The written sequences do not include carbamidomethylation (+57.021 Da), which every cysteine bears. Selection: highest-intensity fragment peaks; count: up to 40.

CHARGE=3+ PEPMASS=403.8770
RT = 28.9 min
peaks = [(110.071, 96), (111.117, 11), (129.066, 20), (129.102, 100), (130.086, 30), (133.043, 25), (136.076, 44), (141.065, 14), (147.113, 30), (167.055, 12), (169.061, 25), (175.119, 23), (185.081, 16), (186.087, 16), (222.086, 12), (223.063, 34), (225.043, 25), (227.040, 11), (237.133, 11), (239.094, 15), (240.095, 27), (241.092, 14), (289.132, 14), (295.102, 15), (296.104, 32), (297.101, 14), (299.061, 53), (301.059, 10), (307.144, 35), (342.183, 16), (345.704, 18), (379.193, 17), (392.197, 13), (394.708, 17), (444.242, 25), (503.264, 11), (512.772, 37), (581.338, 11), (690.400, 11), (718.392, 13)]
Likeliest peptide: GQHVREPVCK [0.99]
Formula: C50H84N18O15S; Share of listed intensity explained: 49%; Backbone bonds with an ion: 6 of 9; Protein match: Probable E3 ubiquitin-protein ligase TRIML1 (TRIML1, Q8N9V2); Precursor neutral mass: 1208.609 Da; Order taken from the database: G1-Q2, R5-E6, P7-V8
Peaks accounted for:
m/z 129.10: y1-H2O+
m/z 110.07: imm H
m/z 512.77: y8++
m/z 307.14: y2+
m/z 130.09: y1-NH3+
m/z 147.11: y1+
m/z 133.04: imm C(cam)
m/z 444.24: y7++
m/z 169.06: b2-NH3+
m/z 394.71: y6++
m/z 342.18: y8+++
m/z 186.09: b2+
m/z 289.13: y2-H2O+
m/z 503.26: y4+

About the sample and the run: The analysed material came from Homo sapiens. Recorded for this sample: material: ejaculated spermatozoa. Proteins were digested with trypsin. For these spectra the fragmentation method was HCD.